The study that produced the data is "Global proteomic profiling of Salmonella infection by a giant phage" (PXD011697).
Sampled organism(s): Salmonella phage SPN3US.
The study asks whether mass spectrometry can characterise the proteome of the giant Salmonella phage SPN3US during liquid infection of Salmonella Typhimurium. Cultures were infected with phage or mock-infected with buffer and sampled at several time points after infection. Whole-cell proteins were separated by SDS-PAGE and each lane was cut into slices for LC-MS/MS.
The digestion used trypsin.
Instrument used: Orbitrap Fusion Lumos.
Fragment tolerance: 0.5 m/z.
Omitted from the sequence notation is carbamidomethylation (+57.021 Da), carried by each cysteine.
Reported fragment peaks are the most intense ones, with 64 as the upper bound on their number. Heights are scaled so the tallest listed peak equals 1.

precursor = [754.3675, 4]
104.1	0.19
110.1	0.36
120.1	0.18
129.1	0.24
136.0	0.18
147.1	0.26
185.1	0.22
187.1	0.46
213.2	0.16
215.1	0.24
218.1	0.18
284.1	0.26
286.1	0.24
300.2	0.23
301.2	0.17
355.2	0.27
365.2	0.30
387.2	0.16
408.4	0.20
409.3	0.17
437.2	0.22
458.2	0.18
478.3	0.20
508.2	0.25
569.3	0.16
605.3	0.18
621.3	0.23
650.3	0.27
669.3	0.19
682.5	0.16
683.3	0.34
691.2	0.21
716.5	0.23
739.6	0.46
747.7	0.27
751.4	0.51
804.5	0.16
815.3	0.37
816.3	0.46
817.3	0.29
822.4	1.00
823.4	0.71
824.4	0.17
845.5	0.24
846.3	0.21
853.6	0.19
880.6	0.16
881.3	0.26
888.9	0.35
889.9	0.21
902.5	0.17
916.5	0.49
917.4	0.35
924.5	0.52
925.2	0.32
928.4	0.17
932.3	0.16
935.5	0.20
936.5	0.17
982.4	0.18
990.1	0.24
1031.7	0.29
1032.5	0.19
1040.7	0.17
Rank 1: GELHAIDMDM[Oxidation]NHIPDAAMTIATTALFAK [45%]; or GELHAIDMDMNHIPDAAM[Oxidation]TIATTALFAK [40%]; or GELHAIDM[Oxidation]DMNHIPDAAMTIATTALFAK [10%]
Measured neutral mass: 3013.441 Da
Fragment matches under the best match: 822.4 y8, 924.5 b17++, 751.4 y7, 187.1 b2, 110.1 H immonium, 888.9 b16++, 365.2 y3, 650.3 y6, 147.1 y1, 508.2 b5, 990.1 b18++, 129.1 y1-H2O, 621.3 b6, 300.2 b3, 437.2 b4, 935.5 y9, 478.3 y4, 853.6 b15++, 104.1 M immonium, 218.1 y2, 120.1 F immonium, 982.4 b9, 1040.7 b19++, 804.5 y8-H2O